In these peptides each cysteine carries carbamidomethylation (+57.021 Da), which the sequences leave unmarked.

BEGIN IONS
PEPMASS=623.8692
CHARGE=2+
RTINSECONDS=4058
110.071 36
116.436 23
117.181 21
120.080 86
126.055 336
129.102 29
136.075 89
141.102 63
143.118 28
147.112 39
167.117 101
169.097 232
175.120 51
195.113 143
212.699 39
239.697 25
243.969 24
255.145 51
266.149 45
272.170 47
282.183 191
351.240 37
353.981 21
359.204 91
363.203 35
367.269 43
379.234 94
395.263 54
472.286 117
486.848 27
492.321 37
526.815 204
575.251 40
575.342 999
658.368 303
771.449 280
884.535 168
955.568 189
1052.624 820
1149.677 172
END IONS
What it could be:
* PPPAILWLSPR (99%)
Modifications: none
Molecular formula: C61H95N15O13
Calculated monoisotopic mass: 1245.7234 Da
Precursor mass error: +0.4 ppm
Backbone bonds with an ion: 10 of 10
Neutral mass: 1245.724 Da
Peak labels: {"141.102": "internal PA-CO", "167.117": "a2+", "169.097": "internal PA", "175.120": "y1+", "195.113": "b2+", "255.145": "y2-NH3+", "266.149": "internal PPA", "272.170": "y2+", "282.183": "internal PAI", "359.204": "y3+", "363.203": "b4+", "379.234": "internal PPAI", "395.263": "internal PAIL", "472.286": "y4+", "492.321": "internal PPAIL", "526.815": "y9++", "575.342": "y10++", "658.368": "y5+", "771.449": "y6+", "884.535": "y7+", "955.568": "y8+", "1052.624": "y9+", "1149.677": "y10+"}

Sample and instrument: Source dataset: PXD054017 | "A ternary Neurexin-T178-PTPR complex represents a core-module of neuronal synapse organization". The study's record names Mus musculus and Rattus norvegicus. Digestion enzyme: trypsin.